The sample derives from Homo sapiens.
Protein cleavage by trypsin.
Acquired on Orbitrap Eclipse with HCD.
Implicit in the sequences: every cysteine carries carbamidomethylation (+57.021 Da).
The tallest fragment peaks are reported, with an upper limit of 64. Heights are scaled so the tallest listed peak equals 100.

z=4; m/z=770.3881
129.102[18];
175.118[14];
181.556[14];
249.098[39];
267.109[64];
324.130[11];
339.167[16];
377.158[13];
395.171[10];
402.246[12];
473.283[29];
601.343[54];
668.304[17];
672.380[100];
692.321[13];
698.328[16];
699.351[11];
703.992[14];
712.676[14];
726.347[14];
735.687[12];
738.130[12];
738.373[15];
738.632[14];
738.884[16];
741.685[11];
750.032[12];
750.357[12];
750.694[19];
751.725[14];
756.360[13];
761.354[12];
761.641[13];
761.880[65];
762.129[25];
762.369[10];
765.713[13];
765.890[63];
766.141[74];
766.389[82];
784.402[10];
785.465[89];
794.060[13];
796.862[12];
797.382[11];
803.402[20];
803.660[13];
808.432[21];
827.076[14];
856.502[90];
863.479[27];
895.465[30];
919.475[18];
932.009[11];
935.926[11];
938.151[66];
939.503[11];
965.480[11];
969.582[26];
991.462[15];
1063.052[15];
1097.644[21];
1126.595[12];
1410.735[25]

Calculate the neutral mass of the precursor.
The m/z less the proton mass (1.00728), all multiplied by 4, is 3077.523 Da.

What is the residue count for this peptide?
Number of residues: 29.

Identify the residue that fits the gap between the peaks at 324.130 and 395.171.
The distance between the peaks is 71.041, which fits the residue mass of alanine (A), 71.037.

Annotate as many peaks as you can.
ion	m/z
y1	175.12
y3	402.25
y4	473.28
y5	601.34
y6	672.38
y7	785.47
y8	856.50
y9	969.58
y11	1097.64
y17 2+	863.48
y18 2+	932.01
y21 2+	1126.60
y25 3+	895.47
y27 3+	938.15
y28 4+	738.13
b2	267.11
b3	324.13
b4	395.17
b18 2+	991.46
b20 3+	703.99
b21 3+	741.69
b2-H2O	249.10
b4-H2O	377.16
b12-H2O 2+	668.30
b14-H2O 2+	796.86
p-H2O 4+	765.89
p-NH3 4+	766.14
p-NH3 4+ isotope	766.39

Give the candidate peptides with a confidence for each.
EHGAFDAVKCTHWAEGGKGALALAQAVQR [99%]